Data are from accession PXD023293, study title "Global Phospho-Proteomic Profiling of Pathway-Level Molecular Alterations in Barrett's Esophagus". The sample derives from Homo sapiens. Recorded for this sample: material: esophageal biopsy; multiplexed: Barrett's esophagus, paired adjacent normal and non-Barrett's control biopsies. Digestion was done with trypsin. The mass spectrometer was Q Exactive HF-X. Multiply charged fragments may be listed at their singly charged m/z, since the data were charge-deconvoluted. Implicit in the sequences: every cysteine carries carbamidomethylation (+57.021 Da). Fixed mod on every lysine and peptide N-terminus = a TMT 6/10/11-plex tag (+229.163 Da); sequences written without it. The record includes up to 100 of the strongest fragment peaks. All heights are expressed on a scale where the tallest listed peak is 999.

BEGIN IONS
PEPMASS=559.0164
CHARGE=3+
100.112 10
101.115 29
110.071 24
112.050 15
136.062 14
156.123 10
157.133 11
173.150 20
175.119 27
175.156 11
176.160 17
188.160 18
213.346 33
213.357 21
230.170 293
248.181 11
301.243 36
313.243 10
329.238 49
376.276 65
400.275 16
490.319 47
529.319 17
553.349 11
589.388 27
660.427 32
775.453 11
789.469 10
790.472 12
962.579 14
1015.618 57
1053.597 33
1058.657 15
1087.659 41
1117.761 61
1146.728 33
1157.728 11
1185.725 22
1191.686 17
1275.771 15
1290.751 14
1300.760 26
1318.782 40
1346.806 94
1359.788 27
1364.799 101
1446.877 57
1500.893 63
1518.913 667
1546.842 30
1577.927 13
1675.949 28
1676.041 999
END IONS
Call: VAEKEAVNK
Estimated probability: 0.99
Molecular formula: C66[13C]12H134N15[15N]3O21
Monoisotopic mass: 1674.0285 Da
Mass error: -0.6 ppm
Share of listed intensity explained: 24%
Cleavages seen: 8 of 8
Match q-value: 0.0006
Protein: Breakpoint cluster region protein (BCR, P11274)
Measured neutral mass: 1674.027 Da
Assignments:
- intact tag, 230.17
- a1, 301.24
- b1, 329.24
- y1, 376.28
- b2, 400.28
- y2, 490.32
- b3, 529.32
- y3, 589.39
- y4, 660.43
- y5, 789.47
- b5, 1015.62
- y6, 1146.73
- a7, 1157.73
- b7, 1185.73
- y7, 1275.77
- y8, 1346.81